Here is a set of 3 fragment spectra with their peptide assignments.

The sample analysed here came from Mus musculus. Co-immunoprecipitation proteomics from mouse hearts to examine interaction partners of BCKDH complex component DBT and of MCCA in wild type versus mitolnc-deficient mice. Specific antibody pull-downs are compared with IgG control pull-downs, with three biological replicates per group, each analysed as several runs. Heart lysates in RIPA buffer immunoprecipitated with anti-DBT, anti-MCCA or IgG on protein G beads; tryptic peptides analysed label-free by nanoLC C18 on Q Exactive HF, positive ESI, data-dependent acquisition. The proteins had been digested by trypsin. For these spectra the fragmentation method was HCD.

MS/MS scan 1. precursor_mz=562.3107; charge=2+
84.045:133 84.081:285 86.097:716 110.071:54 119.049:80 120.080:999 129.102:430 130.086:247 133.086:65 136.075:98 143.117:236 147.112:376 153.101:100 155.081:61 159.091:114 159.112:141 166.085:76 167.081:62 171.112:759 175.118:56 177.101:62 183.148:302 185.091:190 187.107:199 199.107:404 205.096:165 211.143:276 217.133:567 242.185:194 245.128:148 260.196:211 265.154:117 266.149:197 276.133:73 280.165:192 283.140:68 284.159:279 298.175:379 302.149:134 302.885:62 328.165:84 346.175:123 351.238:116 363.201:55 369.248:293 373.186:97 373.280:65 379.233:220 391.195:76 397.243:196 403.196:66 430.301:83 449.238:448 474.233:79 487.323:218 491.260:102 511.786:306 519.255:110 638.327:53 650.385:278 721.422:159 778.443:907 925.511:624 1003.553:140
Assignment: TPFGAYGGLLK (99%)
Mods: none
Formula: C54H82N12O14
Calculated mass: 1122.6073 Da
Cleavages seen: 10 of 10
Annotation:
147.11 → y1
260.20 → y2
373.28 → y3
430.30 → y4
487.32 → y5
650.39 → y6
721.42 → y7
778.44 → y8
925.51 → y9
511.79 → y10^2
199.11 → b2
346.18 → b3
403.20 → b4
474.23 → b5
129.10 → y1-H2O
130.09 → y1-NH3
242.19 → y2-H2O
328.17 → b3-H2O
171.11 → a2
177.10 → internal FG-CO
205.10 → internal FG
217.13 → internal PF-CO
245.13 → internal PF
276.13 → internal FGA
302.15 → internal PFG
373.19 → internal PFGA
391.20 → internal YGGL
84.08 → K-NH3 immonium
86.10 → L/I immonium
120.08 → F immonium
136.08 → Y immonium

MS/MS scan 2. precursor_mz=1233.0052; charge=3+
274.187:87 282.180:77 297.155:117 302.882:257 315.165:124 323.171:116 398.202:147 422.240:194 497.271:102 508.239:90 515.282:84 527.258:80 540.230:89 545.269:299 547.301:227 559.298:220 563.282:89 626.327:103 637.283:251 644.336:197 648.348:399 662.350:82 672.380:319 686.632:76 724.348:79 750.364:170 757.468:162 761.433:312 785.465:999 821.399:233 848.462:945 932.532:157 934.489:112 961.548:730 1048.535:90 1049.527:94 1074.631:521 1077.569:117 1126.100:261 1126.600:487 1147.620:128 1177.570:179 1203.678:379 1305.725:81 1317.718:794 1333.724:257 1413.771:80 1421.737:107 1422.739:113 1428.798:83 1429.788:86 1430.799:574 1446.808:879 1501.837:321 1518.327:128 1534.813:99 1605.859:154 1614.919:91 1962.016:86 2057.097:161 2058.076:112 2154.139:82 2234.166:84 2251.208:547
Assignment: VTVNTFPPQVHLLPPPSEELALNELLSLTC(+57.02)LVR (99%)
Mods: carbamidomethylation on C30
Formula: C168H274N42O49S
Calculated mass: 3695.9961 Da
Cleavages seen: 18 of 32
Annotation:
274.19 → y2
547.30 → y4
648.35 → y5
761.43 → y6
848.46 → y7
961.55 → y8
1074.63 → y9
1203.68 → y10
1317.72 → y11
1430.80 → y12
1501.84 → y13
1614.92 → y14
2057.10 → y18
2154.14 → y19
1077.57 → y19^2
2251.21 → y20
1126.10 → y20^2
1518.33 → y27^2
515.28 → b5
662.35 → b6
1333.72 → b12
1446.81 → b13
1413.77 → y12-NH3
2234.17 → y20-NH3
282.18 → b3-H2O
497.27 → b5-H2O
644.34 → b6-H2O
1428.80 → b13-H2O
1429.79 → b13-NH3
1305.73 → a12
297.16 → internal TVN-H2O
315.17 → internal TVN
323.17 → internal PPQ
422.24 → internal PPQV
508.24 → internal PPPSE
540.23 → internal PPSEE
559.30 → internal PPQVH
637.28 → internal PPPSEE
672.38 → internal PPQVHL
1126.60 → y20^2 13C

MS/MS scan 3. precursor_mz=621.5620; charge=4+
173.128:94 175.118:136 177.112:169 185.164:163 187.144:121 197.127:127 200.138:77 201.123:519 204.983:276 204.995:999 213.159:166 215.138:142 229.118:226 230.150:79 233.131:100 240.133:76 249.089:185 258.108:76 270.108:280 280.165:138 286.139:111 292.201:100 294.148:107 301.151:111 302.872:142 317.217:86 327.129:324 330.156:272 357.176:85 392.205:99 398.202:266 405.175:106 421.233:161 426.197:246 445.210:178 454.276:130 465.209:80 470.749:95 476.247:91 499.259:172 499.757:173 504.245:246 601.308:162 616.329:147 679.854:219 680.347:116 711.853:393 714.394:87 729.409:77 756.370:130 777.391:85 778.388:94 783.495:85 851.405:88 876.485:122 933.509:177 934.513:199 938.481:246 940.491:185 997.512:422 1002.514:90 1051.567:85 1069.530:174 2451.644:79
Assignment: VEGAFPVTM(+15.99)LPGDGVGPELM(+15.99)HAVK (90%)
Mods: oxidation on M9 and oxidation on M20
Formula: C110H175N27O34S2
Calculated mass: 2482.2236 Da
Cleavages seen: 10 of 23
Annotation:
317.22 → y3
454.28 → y4
714.39 → y6
940.49 → y8
470.75 → y8^2
997.51 → y9
499.26 → y9^2
711.85 → y14^2
229.12 → b2
286.14 → b3
357.18 → b4
504.25 → b5
933.51 → y9-CH4SO
679.85 → y14-CH4SO^2
201.12 → a2
476.25 → a5
258.11 → internal EGA
270.11 → internal PGD
327.13 → internal PGDG
405.18 → internal EGAF
426.20 → internal PGDGV
445.21 → internal PVTM(+15.99)
499.76 → y9^2 13C
934.51 → y9-CH4SO 13C